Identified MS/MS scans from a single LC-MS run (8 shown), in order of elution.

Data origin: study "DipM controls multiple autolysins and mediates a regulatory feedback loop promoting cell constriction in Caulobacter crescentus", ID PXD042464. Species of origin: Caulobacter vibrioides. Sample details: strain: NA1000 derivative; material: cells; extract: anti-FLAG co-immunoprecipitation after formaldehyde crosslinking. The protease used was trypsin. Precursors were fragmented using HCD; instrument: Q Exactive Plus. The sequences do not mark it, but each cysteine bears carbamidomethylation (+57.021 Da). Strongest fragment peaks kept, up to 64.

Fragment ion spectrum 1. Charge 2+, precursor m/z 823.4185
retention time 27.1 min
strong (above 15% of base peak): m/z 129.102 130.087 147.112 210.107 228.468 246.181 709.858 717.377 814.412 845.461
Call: AGVTEDDLKGVDAEVK
Confidence: 0.90
Could also be: n/a
Ion assignments: 129.102 y1-H2O; 130.087 y1-NH3; 147.112 y1; 246.181 y2; 709.858 y13²⁺; 717.377 y7; 814.412 parent-H2O²⁺

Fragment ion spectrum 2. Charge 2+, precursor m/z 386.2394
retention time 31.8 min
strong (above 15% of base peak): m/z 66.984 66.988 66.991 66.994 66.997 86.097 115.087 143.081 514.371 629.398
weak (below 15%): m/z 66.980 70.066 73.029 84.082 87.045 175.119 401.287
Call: AADLLLR
Confidence: 0.90
Could also be: AADLIIR - 0.10
The I/L forms fit the peaks equally well.
Ion assignments (top candidate): 86.097 immonium L/I; 115.087 a2; 143.081 b2; 175.119 y1; 401.287 y3; 514.371 y4; 629.398 y5

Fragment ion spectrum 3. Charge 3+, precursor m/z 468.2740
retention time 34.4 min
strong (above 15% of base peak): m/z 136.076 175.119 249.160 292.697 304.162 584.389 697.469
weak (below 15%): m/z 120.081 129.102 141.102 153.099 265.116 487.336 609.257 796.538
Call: IYENSVLPALKR
Confidence: 0.90
Could also be: n/a
Ion assignments: 136.076 immonium Y; 175.119 y1; 249.160 a2; 292.697 y5²⁺; 487.336 y4; 584.389 y5; 697.469 y6; 796.538 y7

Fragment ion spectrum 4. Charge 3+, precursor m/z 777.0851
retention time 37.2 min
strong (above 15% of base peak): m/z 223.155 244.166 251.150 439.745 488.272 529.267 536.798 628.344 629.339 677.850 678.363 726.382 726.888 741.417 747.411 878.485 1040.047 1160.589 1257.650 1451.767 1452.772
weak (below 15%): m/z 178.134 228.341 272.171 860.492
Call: HIVSLRGDPPPGEGGIGGVYVPR
Confidence: 0.90
Could also be: n/a
Ion assignments: 223.155 a2; 251.150 b2; 272.171 y2; 439.745 b8²⁺; 488.272 b9²⁺; 536.798 b10²⁺; 629.339 y13²⁺; 677.850 y14²⁺; 678.363 b13²⁺; 726.382 y15²⁺; 726.888 y15²⁺ isotope; 747.411 y7; 860.492 y8; 878.485 b8; 1040.047 y21²⁺; 1160.589 y12; 1257.650 y13; 1451.767 y15; 1452.772 y15 isotope

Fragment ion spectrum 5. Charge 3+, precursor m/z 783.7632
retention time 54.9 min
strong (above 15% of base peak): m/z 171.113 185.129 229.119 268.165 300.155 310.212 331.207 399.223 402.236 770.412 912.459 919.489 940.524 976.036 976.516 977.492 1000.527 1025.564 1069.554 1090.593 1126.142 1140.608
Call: VAEVIAAERPDVVALQELDVGR
Confidence: 0.90
Could also be: n/a
Ion assignments: 171.113 b2; 185.129 internal IA; 229.119 internal EV; 300.155 b3; 331.207 y3; 399.223 b4; 919.489 y17²⁺; 976.036 y18²⁺; 1000.527 y9; 1025.564 y19²⁺

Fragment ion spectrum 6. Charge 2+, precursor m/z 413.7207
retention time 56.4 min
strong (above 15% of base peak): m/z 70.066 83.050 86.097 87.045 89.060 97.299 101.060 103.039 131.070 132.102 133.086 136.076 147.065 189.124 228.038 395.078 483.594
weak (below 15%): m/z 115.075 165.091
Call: TYLPYGL
Confidence: 0.85
Could also be: n/a
Ion assignments: 70.066 immonium P; 86.097 immonium L/I; 132.102 y1; 136.076 immonium Y; 189.124 y2

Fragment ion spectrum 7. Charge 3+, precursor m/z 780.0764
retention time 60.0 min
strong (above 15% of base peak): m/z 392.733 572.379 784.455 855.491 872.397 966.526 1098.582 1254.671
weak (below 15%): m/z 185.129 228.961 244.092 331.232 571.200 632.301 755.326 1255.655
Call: VSADEDAIALVGVDQAPDAGLLAK
Confidence: 0.90
Could also be: n/a
Ion assignments: 185.129 internal AI; 244.092 internal DQ; 331.232 y3; 392.733 y8²⁺; 572.379 y6; 784.455 y8; 855.491 y9; 872.397 b9; 966.526 y10-NH3; 1098.582 y11; 1254.671 y13

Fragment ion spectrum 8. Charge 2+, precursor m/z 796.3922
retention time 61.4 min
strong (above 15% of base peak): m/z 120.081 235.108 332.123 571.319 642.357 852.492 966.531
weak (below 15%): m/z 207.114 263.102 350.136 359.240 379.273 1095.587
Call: DFSFENPLAPDALR
Confidence: 0.99
Could also be: n/a
Ion assignments: 120.081 immonium F; 235.108 a2; 263.102 b2; 332.123 b3-H2O; 350.136 b3; 359.240 y3; 571.319 y5; 642.357 y6; 852.492 y8; 966.531 y9; 1095.587 y10